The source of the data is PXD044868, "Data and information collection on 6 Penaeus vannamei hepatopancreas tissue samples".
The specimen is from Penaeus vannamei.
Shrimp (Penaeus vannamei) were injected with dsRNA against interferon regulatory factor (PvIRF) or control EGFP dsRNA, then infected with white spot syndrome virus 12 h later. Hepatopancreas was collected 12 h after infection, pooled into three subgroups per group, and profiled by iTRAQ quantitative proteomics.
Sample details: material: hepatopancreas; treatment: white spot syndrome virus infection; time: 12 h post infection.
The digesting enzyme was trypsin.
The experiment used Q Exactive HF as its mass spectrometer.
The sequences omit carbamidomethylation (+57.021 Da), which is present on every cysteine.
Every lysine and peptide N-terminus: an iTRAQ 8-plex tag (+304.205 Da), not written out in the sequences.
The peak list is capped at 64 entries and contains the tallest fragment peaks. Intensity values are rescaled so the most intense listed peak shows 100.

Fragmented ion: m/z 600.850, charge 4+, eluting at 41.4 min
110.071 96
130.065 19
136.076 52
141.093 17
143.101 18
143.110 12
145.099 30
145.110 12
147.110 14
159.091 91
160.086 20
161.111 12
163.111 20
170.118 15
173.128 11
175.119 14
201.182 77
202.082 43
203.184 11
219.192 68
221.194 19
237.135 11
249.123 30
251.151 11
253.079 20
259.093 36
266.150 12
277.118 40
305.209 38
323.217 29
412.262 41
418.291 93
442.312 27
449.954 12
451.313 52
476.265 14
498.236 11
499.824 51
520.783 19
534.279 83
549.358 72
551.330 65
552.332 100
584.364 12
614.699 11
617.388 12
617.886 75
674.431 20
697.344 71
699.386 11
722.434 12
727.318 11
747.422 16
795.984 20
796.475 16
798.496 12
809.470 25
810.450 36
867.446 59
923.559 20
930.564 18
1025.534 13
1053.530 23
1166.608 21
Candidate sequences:
#1 GGN(deam)YIGWLHVDKK (strong, 95%)
PTMs: deamidation on N3; Theoretical neutral mass: 2399.3729 Da; Explained intensity: 46%; Cleavages seen: 10 of 12; From protein: Staphylococcal nuclease domain-containing protein 1 (C7M84_008091, A0A423TAD8); Measured neutral mass: 2399.371 Da
Interpreted peaks: 110.071 = immonium H, 136.076 = immonium Y, 159.091 = immonium W, 237.135 = internal HV, 251.151 = internal LH, 305.209 = tag ion, 412.262 = y5^3, 442.312 = y2^2, 449.954 = y6^3, 451.313 = y1, 499.824 = y3^2, 534.279 = b3, 549.358 = y4^2, 617.886 = y5^2, 674.431 = y6^2, 697.344 = b4, 795.984 = y8^2, 867.446 = b6, 1025.534 = a7, 1053.530 = b7, 1166.608 = b8